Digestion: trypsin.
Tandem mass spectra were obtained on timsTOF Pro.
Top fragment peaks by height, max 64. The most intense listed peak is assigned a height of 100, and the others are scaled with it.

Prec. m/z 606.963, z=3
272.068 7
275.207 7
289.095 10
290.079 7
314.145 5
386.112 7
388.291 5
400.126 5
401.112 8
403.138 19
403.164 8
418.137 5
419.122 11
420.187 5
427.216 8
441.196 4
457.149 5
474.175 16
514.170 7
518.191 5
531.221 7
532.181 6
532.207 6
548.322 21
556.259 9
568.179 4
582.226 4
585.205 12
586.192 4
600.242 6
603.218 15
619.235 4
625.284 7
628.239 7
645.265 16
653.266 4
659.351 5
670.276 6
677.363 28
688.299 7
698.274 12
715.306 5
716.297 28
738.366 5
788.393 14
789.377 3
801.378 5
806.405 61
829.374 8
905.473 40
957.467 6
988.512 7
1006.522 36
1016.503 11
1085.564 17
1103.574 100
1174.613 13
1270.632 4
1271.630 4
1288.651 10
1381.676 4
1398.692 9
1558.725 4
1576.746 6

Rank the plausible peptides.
{"IEC(cam)QNAPTVEEC(cam)IKK": "almost certain, 99%"}

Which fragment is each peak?
- 275.207: y2
- 388.291: y3
- 548.322: y4
- 677.363: y5
- 806.405: y6
- 905.473: y7
- 1006.522: y8
- 1103.574: y9
- 1174.613: y10
- 1288.651: y11
- 1576.746: y13
- 403.164: b3
- 531.221: b4
- 645.265: b5
- 716.297: b6
- 659.351: y5-H2O
- 788.393: y6-H2O
- 789.377: y6-NH3
- 988.512: y8-H2O
- 1085.564: y9-H2O
- 1270.632: y11-H2O
- 1271.630: y11-NH3
- 1398.692: y12-H2O
- 1558.725: y13-H2O
- 628.239: b5-NH3
- 272.068: internal EC(cam)-H2O
- 289.095: internal C(cam)Q
- 290.079: internal EC(cam)
- 314.145: internal QNA
- 400.126: internal EC(cam)Q-H2O
- 401.112: internal EEC(cam)-H2O
- 403.138: internal C(cam)QN
- 418.137: internal EC(cam)Q
- 419.122: internal EEC(cam)
- 427.216: internal PTVE
- 474.175: internal C(cam)QNA
- 518.191: internal VEEC(cam)
- 532.181: internal EC(cam)QN
- 532.207: internal EEC(cam)I
- 556.259: internal PTVEE